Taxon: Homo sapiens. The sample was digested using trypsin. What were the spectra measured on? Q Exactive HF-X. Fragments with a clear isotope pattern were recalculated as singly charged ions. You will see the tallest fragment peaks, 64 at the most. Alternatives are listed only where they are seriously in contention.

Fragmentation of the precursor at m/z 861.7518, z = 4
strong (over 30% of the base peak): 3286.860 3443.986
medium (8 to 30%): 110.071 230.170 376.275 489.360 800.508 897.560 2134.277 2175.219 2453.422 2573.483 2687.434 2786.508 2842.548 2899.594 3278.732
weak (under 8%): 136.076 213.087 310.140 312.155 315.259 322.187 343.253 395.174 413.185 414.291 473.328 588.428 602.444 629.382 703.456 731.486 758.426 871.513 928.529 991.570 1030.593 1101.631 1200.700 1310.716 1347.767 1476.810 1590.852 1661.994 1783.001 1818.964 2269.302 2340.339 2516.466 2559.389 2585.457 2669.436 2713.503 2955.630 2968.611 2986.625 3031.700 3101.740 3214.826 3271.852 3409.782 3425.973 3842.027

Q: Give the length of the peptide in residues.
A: A total of 23 residues.

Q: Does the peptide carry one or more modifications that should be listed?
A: Yes. The peptide carries the following: a TMT 6/10/11-plex tag on the N-terminus, a TMT 6/10/11-plex tag on K12, a TMT 6/10/11-plex tag on K14 and a TMT 6/10/11-plex tag on K23.

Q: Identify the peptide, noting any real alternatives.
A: [TMT6plex]-IASQELGPAVDK[TMT6plex]DK[TMT6plex]EALMEEILK[TMT6plex]
Assignment confidence: 99%

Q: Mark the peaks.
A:
  230.170 tag ion
  315.259 a1
  343.253 b1
  376.275 y1
  414.291 b2
  473.328 a3
  489.360 y2
  602.444 y3
  629.382 b4
  731.486 y4
  758.426 b5
  871.513 b6
  928.529 b7
  991.570 y6
  1310.716 b11
  1661.994 y10
  1783.001 b13
  2134.277 y12
  2269.302 b15
  2340.339 b16
  2453.422 b17
  2516.466 y16
  2573.483 y17
  2713.503 b19
  2842.548 b20
  2955.630 b21
  3101.740 y22
  3443.986 prec

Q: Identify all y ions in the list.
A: y1, y2, y3, y4, y6, y10, y12, y16, y17 and y22.

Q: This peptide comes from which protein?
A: Protein bicaudal D homolog 2 (BICD2, Q8TD16), residues 656 to 678.